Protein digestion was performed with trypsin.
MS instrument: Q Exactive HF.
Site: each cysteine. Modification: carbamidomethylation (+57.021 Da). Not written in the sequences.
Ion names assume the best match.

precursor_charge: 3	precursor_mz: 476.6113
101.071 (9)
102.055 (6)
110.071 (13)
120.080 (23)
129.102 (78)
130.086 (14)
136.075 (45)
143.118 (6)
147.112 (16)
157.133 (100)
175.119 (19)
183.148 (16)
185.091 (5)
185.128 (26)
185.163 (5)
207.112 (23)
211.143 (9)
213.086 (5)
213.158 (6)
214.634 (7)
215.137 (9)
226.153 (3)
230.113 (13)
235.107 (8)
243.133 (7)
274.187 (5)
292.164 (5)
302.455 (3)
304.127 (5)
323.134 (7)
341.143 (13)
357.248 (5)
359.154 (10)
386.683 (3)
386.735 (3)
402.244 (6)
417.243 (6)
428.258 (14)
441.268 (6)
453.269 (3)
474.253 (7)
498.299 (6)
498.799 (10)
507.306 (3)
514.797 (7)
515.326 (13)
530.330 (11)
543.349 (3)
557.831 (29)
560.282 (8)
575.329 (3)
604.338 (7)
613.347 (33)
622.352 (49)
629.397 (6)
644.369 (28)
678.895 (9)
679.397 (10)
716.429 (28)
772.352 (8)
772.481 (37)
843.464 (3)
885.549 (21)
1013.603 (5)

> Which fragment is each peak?
175.119 = y1, 274.187 = y2, 402.244 = y3, 515.326 = y4, 644.369 = y5, 386.735 = y6^2, 885.549 = y7, 1013.603 = y8, 507.306 = y8^2, 557.831 = y9^2, 622.352 = y10^2, 678.895 = y11^2, 185.128 = b2, 498.299 = y4-NH3, 498.799 = y8-NH3^2, 613.347 = y10-H2O^2, 157.133 = a2, 215.137 = LE-CO internal, 230.113 = TQ internal, 243.133 = LE internal, 341.143 = ETQ-H2O internal, 359.154 = ETQ internal, 101.071 = Imm-Q, 102.055 = Imm-E, 679.397 = y11^2 M+1

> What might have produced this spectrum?
* ALETQIKELQVR 0.99